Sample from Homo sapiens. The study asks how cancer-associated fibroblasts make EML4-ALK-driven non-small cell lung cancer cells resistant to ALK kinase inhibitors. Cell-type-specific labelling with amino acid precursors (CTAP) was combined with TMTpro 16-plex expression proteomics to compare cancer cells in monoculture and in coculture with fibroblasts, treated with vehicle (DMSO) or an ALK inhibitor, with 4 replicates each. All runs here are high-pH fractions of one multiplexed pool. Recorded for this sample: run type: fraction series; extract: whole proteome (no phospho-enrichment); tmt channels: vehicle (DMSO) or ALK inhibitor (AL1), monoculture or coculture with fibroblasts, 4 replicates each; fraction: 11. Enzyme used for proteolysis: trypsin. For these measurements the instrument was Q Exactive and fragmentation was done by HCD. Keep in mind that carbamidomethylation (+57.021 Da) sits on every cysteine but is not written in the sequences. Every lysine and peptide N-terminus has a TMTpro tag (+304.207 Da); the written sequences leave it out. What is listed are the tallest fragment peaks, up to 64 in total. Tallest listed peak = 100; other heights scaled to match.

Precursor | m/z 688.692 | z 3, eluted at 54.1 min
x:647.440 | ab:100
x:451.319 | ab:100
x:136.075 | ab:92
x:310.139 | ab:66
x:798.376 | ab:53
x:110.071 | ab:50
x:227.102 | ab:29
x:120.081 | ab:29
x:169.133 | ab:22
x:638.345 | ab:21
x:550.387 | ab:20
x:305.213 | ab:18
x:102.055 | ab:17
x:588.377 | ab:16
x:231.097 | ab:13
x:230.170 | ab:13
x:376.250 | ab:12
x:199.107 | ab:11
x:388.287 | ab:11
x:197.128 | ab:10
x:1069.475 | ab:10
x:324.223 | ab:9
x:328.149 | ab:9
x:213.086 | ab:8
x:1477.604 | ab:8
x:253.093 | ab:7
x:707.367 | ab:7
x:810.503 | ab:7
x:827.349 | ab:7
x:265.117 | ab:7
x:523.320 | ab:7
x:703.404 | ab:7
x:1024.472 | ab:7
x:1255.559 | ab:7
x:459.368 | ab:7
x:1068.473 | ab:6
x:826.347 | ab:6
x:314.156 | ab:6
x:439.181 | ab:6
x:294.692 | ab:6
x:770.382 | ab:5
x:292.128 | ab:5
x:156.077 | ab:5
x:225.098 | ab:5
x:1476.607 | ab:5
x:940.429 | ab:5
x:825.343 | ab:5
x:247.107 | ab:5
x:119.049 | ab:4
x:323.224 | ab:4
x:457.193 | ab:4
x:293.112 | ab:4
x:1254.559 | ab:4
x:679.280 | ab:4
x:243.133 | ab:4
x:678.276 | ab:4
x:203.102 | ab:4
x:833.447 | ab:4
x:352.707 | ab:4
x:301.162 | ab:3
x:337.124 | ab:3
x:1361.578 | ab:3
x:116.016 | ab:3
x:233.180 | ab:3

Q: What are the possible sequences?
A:
1. AFDCPETEYPVK | high, 99%

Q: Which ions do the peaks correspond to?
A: 451.319 y1 | 550.387 y2 | 647.440 y3 | 324.223 y3^2 | 810.503 y4 | 376.250 b1 | 523.320 b2 | 638.345 b3 | 798.376 b4 | 1024.472 b6 | 1254.559 b8 | 770.382 a4 | 169.133 int. PV-28 | 197.128 int. PV | 199.107 int. PE-28 | 203.102 int. ET-28 | 213.086 int. ET-18 | 227.102 int. PE | 231.097 int. ET | 265.117 int. EY-28 | 293.112 int. EY | 310.139 int. PET-18 | 328.149 int. PET | 457.193 int. PETE | 102.055 immonium E | 120.081 immonium F | 136.075 immonium Y | 305.213 cleaved tag

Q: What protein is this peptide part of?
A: Nardilysin (NRDC, O43847), residues 671 to 682.

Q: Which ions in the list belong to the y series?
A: y1, y2, y3 and y4.

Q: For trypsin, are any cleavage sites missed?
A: Zero.

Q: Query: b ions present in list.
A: b1, b2, b3, b4, b6 and b8.